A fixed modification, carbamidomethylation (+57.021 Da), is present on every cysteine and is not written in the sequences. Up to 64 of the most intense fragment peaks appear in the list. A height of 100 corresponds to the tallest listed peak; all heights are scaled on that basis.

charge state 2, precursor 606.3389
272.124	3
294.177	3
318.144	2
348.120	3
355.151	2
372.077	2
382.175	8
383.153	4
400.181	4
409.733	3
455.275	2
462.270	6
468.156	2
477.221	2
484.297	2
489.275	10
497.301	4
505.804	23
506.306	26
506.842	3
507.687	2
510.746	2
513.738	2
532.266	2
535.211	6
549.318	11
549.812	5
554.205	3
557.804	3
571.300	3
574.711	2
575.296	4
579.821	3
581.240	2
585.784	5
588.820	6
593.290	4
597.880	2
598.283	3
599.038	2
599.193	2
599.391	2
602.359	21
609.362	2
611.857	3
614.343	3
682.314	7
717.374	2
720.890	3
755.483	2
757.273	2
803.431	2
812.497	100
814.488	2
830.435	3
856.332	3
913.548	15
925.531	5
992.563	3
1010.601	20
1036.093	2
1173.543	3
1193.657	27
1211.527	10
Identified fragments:
- 812.497: y_7
- 506.306: y_9^2 iso1
- 505.804: y_9^2
- 602.359: y_5
- 1010.601: y_9
- 913.548: y_8
- 549.318: y_10^2
- 489.275: y_4
- 382.175: b_4-18
- 383.153: b_4-17
- 400.181: b_4
- 593.290: b_6-17
Proposed peptide: NSPTPLIQVSR
Confidence: 99%
PTMs: none | Theoretical neutral mass: 1210.6670 Da | Bond coverage: 6 of 10 | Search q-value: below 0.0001 | Neutral mass: 1210.663 Da

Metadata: Source organism: Caulobacter vibrioides NA1000. Sample details: strain: NA1000; medium: PYE. The enzyme used for digestion was trypsin. The mass spectrometer used for acquisition was timsTOF Pro.